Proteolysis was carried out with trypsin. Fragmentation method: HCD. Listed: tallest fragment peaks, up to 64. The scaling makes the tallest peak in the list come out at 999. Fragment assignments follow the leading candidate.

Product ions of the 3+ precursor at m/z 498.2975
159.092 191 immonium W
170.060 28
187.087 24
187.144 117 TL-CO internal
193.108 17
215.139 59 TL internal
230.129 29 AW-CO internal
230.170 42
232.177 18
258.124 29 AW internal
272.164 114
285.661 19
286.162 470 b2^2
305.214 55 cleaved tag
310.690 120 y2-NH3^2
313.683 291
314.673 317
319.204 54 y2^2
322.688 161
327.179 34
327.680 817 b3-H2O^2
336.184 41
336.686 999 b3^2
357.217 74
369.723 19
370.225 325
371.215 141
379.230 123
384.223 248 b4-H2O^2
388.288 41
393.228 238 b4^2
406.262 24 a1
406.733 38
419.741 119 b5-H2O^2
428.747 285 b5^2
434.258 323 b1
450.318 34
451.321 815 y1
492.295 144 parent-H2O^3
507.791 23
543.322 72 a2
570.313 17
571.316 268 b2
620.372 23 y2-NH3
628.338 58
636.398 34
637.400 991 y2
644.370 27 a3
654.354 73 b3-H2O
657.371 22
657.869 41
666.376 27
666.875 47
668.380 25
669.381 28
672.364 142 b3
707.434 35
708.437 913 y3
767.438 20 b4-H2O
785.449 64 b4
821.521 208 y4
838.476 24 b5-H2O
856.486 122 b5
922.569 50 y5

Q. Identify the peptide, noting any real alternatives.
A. (tmtpro)-EHTLAWK(tmtpro) - high